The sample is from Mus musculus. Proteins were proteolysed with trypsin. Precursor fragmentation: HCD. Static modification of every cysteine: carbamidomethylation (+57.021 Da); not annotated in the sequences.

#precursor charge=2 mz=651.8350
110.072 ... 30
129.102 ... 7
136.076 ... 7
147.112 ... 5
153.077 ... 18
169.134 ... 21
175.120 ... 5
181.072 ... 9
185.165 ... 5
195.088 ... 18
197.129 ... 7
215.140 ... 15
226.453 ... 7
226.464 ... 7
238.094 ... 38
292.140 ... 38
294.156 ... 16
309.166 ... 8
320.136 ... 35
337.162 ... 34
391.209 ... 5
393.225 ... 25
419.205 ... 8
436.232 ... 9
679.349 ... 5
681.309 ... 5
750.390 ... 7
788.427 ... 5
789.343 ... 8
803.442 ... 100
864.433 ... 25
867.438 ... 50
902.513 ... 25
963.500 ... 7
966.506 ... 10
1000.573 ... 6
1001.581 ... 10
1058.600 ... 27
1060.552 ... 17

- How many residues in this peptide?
  Residue count: 11.

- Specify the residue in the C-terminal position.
  That is arginine (R).

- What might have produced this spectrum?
  (carb)-HGVVPLATYM(ox)R
Assignment confidence: 85%

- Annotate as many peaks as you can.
  110.07	Imm-H
136.08	Imm-Y
153.08	a(1)
175.12	y(1)
181.07	b(1)
238.09	b(2)
309.17	a(3)
337.16	b(3)
436.23	b(4)
803.44	y(7)-64
867.44	y(7)
902.51	y(8)-64
963.50	b(9)-18
966.51	y(8)
1001.58	y(9)-64
1058.60	y(10)-64

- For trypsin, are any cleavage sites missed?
  None.

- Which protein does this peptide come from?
  Large ribosomal subunit protein eL21 (Rpl21, O09167), residues 22 to 32.

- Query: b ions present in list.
  b1, b2, b3 and b4.